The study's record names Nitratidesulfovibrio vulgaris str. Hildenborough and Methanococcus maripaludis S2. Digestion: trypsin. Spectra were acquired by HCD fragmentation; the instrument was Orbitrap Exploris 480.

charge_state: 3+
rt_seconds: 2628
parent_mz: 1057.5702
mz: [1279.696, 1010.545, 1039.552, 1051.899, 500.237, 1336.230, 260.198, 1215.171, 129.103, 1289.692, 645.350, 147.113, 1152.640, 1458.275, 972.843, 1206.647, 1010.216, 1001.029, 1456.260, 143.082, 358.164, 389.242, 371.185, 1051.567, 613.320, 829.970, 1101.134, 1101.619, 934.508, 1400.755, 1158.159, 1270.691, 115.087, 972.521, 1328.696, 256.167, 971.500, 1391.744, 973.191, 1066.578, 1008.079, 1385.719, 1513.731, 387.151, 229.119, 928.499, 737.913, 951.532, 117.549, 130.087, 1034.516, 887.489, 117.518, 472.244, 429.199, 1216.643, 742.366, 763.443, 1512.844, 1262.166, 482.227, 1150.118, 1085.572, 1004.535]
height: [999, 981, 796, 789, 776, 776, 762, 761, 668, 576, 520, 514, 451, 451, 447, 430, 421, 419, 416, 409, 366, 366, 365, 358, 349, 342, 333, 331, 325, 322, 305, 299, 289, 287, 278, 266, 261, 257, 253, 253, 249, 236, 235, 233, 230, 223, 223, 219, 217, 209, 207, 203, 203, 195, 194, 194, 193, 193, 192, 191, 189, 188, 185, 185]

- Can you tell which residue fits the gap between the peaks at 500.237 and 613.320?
  Gap of 113.083 observed, consistent with residue mass 113.084 for leucine or isoleucine (L/I).

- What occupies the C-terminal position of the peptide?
  K (lysine).

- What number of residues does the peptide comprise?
  The peptide is 28 residues long.

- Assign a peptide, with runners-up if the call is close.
  AALDELENNSVLKDALGKHIFENFIEIK [99%]

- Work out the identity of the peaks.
  a2	115.087
y1-H2O	129.103
y1-NH3	130.087
b2	143.082
y1	147.113
internal-LD	229.119
b3	256.167
y2	260.198
internal-LDE	358.164
y3	389.242
internal-ALDE	429.199
a5	472.244
b5-H2O	482.227
b5	500.237
b6	613.320
y10(2+)	645.350
y12(2+)	737.913
b7	742.366
y6	763.443
y14(2+)	829.970
y15(2+)	887.489
y16(2+)	951.532
y25(3+)	972.521
b19-H2O(2+)	1001.029
y17(2+)	1008.079
y26(3+)	1010.216
y26(3+) 13C	1010.545
y8	1039.552
prec-H2O(3+)	1051.567
prec-NH3(3+)	1051.899
b20(2+)	1066.578
y19(2+)	1101.134
y9	1152.640
y20(2+)	1158.159
y21-NH3(2+)	1206.647
y21(2+)	1215.171
y22-H2O(2+)	1270.691
y22(2+)	1279.696
y10	1289.692
y23(2+)	1336.230
b25(2+)	1391.744
y24(2+)	1400.755
b26(2+)	1456.260
y25(2+)	1458.275